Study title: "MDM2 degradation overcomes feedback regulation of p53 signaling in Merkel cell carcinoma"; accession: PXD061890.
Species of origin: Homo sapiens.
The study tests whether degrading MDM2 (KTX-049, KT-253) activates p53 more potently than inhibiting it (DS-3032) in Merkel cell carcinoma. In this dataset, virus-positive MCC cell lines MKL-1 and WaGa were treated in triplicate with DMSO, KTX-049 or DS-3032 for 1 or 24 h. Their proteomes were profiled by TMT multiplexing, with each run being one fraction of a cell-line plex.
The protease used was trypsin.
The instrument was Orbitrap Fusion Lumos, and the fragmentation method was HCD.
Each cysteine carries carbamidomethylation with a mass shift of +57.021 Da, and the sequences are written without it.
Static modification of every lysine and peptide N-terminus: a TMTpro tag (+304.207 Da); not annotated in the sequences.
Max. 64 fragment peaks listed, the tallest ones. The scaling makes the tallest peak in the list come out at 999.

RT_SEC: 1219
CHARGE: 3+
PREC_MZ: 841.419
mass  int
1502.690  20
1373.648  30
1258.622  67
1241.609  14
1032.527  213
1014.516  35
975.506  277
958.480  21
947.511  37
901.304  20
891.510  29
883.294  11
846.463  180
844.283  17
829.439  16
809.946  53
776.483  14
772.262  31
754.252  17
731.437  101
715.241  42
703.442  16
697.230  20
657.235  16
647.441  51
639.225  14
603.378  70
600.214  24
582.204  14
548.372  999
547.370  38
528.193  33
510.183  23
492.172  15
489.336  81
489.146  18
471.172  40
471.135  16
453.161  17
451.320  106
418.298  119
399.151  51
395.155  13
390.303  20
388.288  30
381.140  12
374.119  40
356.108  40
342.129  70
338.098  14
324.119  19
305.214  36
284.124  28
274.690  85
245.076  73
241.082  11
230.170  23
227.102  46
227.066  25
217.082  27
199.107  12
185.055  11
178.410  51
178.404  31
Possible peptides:
- LANQDEGPEDEEDEVPK: 99%
Calculated mass: 2521.2317 Da; Matched intensity: 85%; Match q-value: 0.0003; From protein: Coiled-coil and C2 domain-containing protein 1A (CC2D1A, Q6P1N0); Residues: 435-451; Taxon: Homo sapiens; Neutral mass: 2521.235 Da
Fragment matches: y2 (548.372) | b6 (975.506) | b7 (1032.527) | b5 (846.463) | b1 (418.298) | y1 (451.320) | b4 (731.437) | y2++ (274.690) | b2 (489.336) | int(DE) (245.076) | b3 (603.378) | int(PED) (342.129) | b9 (1258.622) | y3 (647.441) | int(DEGP) (399.151) | int(PE) (227.102) | int(PEDEED) (715.241) | int(EDE-H2O) (356.108) | int(PEDE) (471.172) | int(EDE) (374.119) | a6 (947.511) | tag ion (305.214) | b7-H2O (1014.516) | b10 (1373.648) | y5 (891.510) | int(EGP) (284.124) | int(DE-CO) (217.082) | int(DE-H2O) (227.066) | int(PEDEE) (600.214) | b6-NH3 (958.480) | b11 (1502.690) | a1 (390.303) | int(PED-H2O) (324.119) | int(DEED) (489.146) | a4 (703.442) | b5-NH3 (829.439) | y4 (776.483) | int(PE-CO) (199.107)